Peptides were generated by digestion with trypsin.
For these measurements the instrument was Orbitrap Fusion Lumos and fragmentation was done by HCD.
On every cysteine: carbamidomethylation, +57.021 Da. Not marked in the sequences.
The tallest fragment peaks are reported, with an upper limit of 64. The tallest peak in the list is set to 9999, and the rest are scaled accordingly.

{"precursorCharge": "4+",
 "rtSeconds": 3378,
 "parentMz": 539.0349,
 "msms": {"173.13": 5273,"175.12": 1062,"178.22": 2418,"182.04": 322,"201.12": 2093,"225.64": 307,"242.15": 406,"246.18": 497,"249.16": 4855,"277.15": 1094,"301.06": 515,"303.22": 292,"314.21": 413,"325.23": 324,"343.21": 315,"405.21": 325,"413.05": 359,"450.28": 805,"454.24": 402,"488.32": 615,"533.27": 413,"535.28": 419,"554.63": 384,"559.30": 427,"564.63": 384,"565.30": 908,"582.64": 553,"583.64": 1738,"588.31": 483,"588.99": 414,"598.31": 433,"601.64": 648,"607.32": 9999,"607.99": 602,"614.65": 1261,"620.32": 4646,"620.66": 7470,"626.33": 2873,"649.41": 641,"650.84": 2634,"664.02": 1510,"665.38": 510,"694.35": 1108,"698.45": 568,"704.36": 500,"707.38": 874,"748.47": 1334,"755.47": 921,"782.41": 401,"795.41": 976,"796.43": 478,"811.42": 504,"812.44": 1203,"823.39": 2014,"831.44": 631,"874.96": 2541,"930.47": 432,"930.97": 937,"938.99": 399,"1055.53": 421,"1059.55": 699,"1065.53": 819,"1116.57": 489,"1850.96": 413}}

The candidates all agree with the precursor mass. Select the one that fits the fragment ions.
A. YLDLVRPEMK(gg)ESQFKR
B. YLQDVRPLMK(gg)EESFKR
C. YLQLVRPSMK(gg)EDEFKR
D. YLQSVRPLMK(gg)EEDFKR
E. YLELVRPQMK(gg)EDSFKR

D = YLQSVRPLMK(gg)EEDFKR. Matched b and y ions per candidate: 10 for A, 13 for B, 15 for C, 18 for D and 8 for E.

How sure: 0.99
Ions assigned:
- a2, 249.16
- y14^3, 626.33
- y13^2, 874.96
- y6, 823.39
- y13^3, 583.64
- y15^3, 664.02
- y5, 694.35
- b2, 277.15
- y1, 175.12
- y14-NH3^2+i, 930.97
- y4, 565.30
- y7, 1065.53
- y3, 450.28
- y12^2, 831.44
- y14-NH3^2, 930.47
- y7^2, 533.27
- y14^2, 938.99
- y12^3, 554.63
- b3, 405.21
- internal SVR, 343.21
- y3^2, 225.64
- y2, 303.22